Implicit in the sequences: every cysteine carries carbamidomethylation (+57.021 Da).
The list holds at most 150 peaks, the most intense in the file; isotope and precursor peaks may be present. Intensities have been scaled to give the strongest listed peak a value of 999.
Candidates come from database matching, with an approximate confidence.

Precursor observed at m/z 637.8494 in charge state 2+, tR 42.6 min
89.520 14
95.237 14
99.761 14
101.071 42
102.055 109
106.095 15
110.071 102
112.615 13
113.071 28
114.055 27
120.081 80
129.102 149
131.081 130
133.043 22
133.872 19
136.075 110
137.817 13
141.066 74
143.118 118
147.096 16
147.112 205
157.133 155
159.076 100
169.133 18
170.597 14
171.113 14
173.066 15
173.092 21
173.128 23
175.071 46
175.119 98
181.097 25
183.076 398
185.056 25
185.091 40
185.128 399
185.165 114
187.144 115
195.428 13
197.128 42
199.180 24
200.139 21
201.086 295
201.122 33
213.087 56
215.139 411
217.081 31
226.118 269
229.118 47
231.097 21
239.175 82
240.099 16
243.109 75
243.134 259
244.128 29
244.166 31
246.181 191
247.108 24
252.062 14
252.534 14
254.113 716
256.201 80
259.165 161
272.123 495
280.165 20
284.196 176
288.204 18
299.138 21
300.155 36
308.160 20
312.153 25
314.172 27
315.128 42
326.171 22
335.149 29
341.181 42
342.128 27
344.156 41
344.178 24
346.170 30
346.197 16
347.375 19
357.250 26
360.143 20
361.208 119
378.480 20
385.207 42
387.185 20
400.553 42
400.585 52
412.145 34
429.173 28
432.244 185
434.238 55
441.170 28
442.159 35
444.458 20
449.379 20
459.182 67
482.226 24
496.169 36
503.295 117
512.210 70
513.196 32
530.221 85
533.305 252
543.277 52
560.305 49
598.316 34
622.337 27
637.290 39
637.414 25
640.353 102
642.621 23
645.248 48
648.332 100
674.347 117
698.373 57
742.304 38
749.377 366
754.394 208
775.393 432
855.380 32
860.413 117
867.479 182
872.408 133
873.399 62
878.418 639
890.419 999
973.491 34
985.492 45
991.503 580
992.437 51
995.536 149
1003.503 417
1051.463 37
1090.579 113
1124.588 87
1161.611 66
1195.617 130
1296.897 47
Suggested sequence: IAVIETDVATSR
Assignment confidence: 99%
Modified residues: none
Theoretical neutral mass: 1273.6878 Da
Error: -2.8 ppm
Explained intensity: 25%
Observed mass: 1273.684 Da
Residues whose order the peaks leave open: A9-S11
Peaks accounted for: y1 (175.119) | y4 (434.238) | y5 (533.305) | y6 (648.332) | y7 (749.377) | y8 (878.418) | y9 (991.503) | y10 (1090.579) | y11 (1161.611) | b2 (185.128) | b3 (284.196) | y3-NH3 (346.170) | y8-H2O (860.413) | y9-H2O (973.491) | b10-H2O (995.536) | a2 (157.133) | a3 (256.201) | TDVA internal (387.185) | Imm-E (102.055)
Likely co-fragmented peptide: LEETLEAEQLNHTNLR (3+), giving b2 (243.134) | y2 (288.204) | y4 (503.295) | y5 (640.353) | y6 (754.394) | y7 (867.479) | y9 (1124.588) | y10 (1195.617)

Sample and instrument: The sample under study is from Schistosoma mansoni. Sample conditions: material: esophageal fragment of adult worm; time: adult, 45 days after mouse infection. The digesting enzyme was trypsin. Spectrometer: Q Exactive HF.